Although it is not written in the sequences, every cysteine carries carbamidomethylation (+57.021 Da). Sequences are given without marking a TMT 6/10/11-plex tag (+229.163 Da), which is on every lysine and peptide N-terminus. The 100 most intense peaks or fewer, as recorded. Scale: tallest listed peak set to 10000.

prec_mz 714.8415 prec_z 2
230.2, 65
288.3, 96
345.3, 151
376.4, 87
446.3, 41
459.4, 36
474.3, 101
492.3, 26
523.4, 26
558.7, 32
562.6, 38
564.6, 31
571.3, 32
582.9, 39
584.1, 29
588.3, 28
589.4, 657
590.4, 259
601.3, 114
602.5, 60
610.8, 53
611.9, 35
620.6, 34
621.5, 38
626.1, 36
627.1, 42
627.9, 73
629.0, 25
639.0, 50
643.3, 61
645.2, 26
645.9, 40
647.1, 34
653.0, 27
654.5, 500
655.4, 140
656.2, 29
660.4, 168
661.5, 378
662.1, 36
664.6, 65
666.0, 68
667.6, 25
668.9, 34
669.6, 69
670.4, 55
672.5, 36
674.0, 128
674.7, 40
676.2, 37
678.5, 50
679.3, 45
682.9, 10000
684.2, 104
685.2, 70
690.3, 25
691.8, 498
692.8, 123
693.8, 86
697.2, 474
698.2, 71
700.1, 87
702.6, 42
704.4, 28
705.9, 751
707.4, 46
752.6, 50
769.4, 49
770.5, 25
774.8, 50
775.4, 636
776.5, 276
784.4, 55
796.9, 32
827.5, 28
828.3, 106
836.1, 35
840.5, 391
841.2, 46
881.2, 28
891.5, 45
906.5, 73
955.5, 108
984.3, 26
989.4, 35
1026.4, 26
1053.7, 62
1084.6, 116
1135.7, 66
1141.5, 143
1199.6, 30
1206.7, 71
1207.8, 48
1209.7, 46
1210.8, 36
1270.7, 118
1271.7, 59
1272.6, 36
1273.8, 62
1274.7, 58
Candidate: DEDADM(ox)MK, probability 0.55; else DEDADMM(ox)K, probability 0.40
From protein: Splicing factor C9orf78 (C9orf78, Q9NZ63)
Position in protein: 110-117
Measured neutral mass: 1427.668 Da
Explained peaks under the best match: 654.5 = y3, 840.5 = y5, 589.4 = b3, 775.4 = b5, 705.9 = precursor-H2O^2, 590.4 = b3+i, 655.4 = y3+i, 776.5 = b5+i

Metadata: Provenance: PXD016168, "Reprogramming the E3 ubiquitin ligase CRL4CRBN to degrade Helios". Sampled organism(s): Homo sapiens. The digesting enzyme was trypsin. Instrument: Orbitrap Fusion Lumos, CID. Fragments were measured at unit resolution, so match them within 0.5 m/z.